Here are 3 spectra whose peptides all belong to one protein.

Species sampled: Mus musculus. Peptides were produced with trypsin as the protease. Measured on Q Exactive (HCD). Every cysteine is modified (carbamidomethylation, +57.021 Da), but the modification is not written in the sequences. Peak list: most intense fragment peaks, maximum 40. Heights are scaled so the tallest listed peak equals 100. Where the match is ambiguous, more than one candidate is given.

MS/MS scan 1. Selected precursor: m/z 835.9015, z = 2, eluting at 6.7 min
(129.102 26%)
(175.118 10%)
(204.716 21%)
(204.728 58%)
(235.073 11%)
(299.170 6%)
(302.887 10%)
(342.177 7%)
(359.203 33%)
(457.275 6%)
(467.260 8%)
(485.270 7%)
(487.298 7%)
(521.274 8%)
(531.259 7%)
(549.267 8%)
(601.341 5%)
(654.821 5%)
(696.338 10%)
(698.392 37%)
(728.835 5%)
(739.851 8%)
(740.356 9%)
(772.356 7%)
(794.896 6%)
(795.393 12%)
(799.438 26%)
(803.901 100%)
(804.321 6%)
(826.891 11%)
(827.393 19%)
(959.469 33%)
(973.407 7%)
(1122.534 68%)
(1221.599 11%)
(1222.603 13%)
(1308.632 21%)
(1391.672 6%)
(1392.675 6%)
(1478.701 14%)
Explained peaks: y1 at 175.118 | internal SM[Oxidation] at 235.073 | b3-CH4SO at 299.170 | y3-NH3 at 342.177 | y3 at 359.203 | b5-CH4SO at 485.270 | y4 at 487.298 | a5 at 521.274 | b5-H2O at 531.259 | b5 at 549.267 | y5 at 601.341 | y11 2+ at 654.821 | y6 at 698.392 | y7 at 799.438 | prec-CH4SO 2+ at 803.901 | prec-H2O 2+ at 826.891 | prec-NH3 2+ at 827.393 | y8 at 959.469 | b8 at 973.407 | y9 at 1122.534 | y10 at 1221.599 | y10 iso1 at 1222.603 | y11 at 1308.632 | y12-CH4SO at 1391.672 | y12-CH4SO iso1 at 1392.675 | y13-CH4SO at 1478.701
Match: KSM[Oxidation]SVYCTPNKPSR 0.99

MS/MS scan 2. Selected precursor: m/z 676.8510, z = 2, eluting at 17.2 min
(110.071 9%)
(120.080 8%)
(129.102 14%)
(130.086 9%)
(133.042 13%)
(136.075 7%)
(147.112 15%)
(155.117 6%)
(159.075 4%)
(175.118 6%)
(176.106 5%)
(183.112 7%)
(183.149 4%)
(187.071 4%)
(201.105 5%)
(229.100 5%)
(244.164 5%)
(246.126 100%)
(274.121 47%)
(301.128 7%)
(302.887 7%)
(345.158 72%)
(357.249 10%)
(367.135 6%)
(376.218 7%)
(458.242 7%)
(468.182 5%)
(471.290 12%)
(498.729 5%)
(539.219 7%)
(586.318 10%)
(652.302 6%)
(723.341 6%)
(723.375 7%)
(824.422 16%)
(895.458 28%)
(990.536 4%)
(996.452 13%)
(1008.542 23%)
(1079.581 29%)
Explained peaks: imm H at 110.071 | y1-H2O at 129.102 | y1-NH3 at 130.086 | a1 at 133.042 | y1 at 147.112 | a2 at 246.126 | b2 at 274.121 | b3 at 345.158 | y3 at 357.249 | internal HDN at 367.135 | b4 at 458.242 | internal THDN at 468.182 | y4 at 471.290 | b9 2+ at 498.729 | y5 at 586.318 | y6 at 723.375 | y7 at 824.422 | y8 at 895.458 | y9-H2O at 990.536 | b9 at 996.452 | y9 at 1008.542 | y10 at 1079.581
Match: CLALATHDNPLK 0.99

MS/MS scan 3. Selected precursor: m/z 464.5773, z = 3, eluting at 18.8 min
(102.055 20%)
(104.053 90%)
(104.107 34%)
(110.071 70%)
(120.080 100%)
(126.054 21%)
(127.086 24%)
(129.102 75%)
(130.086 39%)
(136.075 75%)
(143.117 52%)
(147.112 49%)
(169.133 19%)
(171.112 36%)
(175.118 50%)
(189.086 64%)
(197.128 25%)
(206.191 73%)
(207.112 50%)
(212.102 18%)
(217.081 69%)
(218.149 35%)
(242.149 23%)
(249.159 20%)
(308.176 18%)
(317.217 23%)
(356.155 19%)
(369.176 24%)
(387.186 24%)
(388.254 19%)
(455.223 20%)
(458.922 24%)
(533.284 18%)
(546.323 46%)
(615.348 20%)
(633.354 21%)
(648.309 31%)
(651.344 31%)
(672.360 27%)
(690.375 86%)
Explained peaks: imm E at 102.055 | imm M at 104.053 | y1-H2O at 129.102 | y1-NH3 at 130.086 | internal IG-CO at 143.117 | y1 at 147.112 | internal IG at 171.112 | a2 at 189.086 | b2 at 217.081 | y2 at 218.149 | internal GIA at 242.149 | y7-H2O 2+ at 308.176 | y3 at 317.217 | b4-H2O at 369.176 | b4 at 387.186 | y4 at 388.254 | y6 at 546.323 | y7-H2O at 615.348 | y7 at 633.354 | y8-H2O at 672.360 | y8 at 690.375
Match: SEIGIAMGSGTAVAK 0.99

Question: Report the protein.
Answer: Sarcoplasmic/endoplasmic reticulum calcium ATPase 2 (Atp2a2, O55143).

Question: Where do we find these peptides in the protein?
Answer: KSMSVYCTPNKPSR (492-505), CLALATHDNPLK (560-571), SEIGIAMGSGTAVAK (713-727).

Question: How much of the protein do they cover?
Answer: 4%, that is 41 of 1044 residues.